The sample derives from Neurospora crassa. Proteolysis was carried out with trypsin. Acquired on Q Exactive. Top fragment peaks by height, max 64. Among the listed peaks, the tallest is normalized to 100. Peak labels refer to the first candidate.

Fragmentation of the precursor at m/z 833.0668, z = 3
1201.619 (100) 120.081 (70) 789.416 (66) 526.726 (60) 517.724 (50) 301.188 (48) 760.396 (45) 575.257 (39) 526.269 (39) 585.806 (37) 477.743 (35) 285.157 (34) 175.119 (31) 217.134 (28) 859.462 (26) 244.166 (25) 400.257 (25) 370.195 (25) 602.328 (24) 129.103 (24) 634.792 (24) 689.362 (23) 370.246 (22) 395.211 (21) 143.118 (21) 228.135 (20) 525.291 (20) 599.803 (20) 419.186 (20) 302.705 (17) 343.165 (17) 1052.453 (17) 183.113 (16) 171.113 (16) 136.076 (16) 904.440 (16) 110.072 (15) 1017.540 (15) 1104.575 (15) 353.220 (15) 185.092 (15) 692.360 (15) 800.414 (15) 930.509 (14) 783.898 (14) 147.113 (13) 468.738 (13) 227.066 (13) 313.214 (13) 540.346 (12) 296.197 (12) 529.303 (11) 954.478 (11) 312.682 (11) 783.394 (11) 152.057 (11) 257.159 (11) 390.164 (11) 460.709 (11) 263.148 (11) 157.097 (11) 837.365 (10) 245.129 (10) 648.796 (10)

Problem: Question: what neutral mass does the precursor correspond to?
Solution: With 1.00728 as the proton mass, (m/z − 1.00728) × 3 = 2496.179 Da.

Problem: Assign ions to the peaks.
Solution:
| m/z | ion |
|---|---|
| 175.12 | y1 +R |
| 602.33 | y6 |
| 689.36 | y7 +S |
| 760.40 | y8 +A |
| 859.46 | y9 +V |
| 930.51 | y10 +A |
| 1017.54 | y11 +S |
| 1104.58 | y12 +S |
| 1201.62 | y13 +P |
| 313.21 | b2 +RR |
| 837.37 | b6 |
| 419.19 | b6^2 |
| 1052.45 | b8 +TN |
| 526.73 | b8^2 |
| 575.26 | b9^2 +P |
| 648.80 | b10^2 +F |
| 525.29 | b4-98 |
| 263.15 | b4-98^2 |
| 312.68 | b5-98^2 |
| 370.20 | b6-98^2 |
| 460.71 | b7-18^2 |
| 954.48 | b8-98 |
| 477.74 | b8-98^2 |
| 517.72 | b8-18^2 |
| 526.27 | b9-98^2 |
| 599.80 | b10-98^2 |
| 800.41 | precursor-98^3 |
| 143.12 | int(AV-28) |
| 157.10 | int(PS-28) |
| 171.11 | int(AV) |
| 185.09 | int(PS) |
| 217.13 | int(PF-28) |
| 245.13 | int(PF) |
| 343.17 | int(PSSA) |
| 120.08 | imm F |

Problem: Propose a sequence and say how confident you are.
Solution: RRET[+79.9663]VDTNPFPSSAVASPTTAGR
Certainty: very high, 99%

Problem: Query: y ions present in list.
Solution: y1, y6, y7, y8, y9, y10, y11, y12 and y13.

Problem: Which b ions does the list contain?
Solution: b2, b6, b8, b9 and b10.